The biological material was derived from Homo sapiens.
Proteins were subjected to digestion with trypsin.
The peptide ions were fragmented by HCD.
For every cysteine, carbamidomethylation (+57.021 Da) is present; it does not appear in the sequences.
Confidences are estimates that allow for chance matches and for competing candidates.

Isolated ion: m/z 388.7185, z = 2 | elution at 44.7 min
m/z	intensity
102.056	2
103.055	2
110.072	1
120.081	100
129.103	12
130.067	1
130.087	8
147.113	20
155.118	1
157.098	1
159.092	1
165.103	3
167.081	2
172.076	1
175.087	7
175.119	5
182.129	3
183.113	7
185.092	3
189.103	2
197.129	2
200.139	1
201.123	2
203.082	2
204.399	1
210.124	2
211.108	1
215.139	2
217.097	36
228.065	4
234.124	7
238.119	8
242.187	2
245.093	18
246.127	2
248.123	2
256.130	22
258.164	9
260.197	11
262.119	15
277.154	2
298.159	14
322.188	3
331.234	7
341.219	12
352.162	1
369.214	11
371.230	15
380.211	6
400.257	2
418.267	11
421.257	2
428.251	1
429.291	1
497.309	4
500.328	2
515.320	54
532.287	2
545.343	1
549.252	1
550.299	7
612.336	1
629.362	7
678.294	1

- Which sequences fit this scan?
  FNPSALK [99%]

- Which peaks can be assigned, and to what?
  * 147.11 = y1
* 260.20 = y2
* 331.23 = y3
* 418.27 = y4
* 515.32 = y5
* 258.16 = y5^2
* 629.36 = y6
* 262.12 = b2
* 129.10 = y1-H2O
* 130.09 = y1-NH3
* 242.19 = y2-H2O
* 400.26 = y4-H2O
* 201.12 = y4-NH3^2
* 497.31 = y5-H2O
* 612.34 = y6-NH3
* 245.09 = b2-NH3
* 234.12 = a2
* 157.10 = internal PS-CO
* 167.08 = internal PS-H2O
* 185.09 = internal PS
* 238.12 = internal PSA-H2O
* 256.13 = internal PSA
* 369.21 = internal PSAL
* 120.08 = imm F

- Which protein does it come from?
  Isoform 2 of LIM domain-binding protein 3 (LDB3, O75112-2), residues 122 to 128; the same sequence is also encoded elsewhere (other genes: 1).